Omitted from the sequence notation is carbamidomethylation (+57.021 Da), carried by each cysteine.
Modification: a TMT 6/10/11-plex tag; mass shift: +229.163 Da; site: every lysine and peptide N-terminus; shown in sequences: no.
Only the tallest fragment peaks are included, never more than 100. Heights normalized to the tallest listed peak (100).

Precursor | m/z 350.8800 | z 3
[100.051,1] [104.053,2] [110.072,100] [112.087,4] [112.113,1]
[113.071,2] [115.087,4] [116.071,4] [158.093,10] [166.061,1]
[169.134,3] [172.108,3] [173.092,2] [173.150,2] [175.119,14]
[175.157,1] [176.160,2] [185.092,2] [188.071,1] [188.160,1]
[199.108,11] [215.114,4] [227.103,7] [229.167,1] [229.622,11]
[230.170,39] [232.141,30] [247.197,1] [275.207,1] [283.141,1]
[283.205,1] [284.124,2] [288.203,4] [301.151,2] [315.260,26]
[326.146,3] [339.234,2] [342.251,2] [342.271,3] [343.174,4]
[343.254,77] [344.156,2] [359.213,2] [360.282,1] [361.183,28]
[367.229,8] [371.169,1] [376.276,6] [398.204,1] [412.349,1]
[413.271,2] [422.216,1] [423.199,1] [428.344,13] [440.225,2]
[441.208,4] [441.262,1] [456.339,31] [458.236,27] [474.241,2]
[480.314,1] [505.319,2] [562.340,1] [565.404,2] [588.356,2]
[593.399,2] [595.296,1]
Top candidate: LIHPEGR, probability 0.99
Molecular formula: C44[13C]4H80N13[15N]O12; Calculated monoisotopic mass: 1049.6185 Da; Share of listed intensity explained: 83%; Bonds covered: 6 of 6; From protein: Sacsin (Sacs, Q9JLC8); Protein positions: 2115-2121; Taxon: Mus musculus
Fragment matches: 110.07 -> Imm-H, 112.09 -> Imm-R-NH3, 158.09 -> y1-NH3, 175.12 -> y1, 199.11 -> int(PE-CO), 215.11 -> y2-NH3, 227.10 -> int(PE), 229.62 -> y4^2, 230.17 -> cleaved tag, 232.14 -> y2, 284.12 -> int(PEG), 315.26 -> a1, 343.17 -> y3-H2O, 343.25 -> b1, 344.16 -> y3-NH3, 361.18 -> y3, 428.34 -> a2, 440.23 -> y4-H2O, 441.21 -> y4-NH3, 456.34 -> b2, 458.24 -> y4, 565.40 -> a3, 593.40 -> b3, 595.30 -> y5

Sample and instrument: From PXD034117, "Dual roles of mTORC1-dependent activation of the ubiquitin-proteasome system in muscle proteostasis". The specimen is from Mus musculus. Sample details: material: skeletal muscle. The proteins were cleaved with trypsin. The spectra were recorded on Q Exactive HF.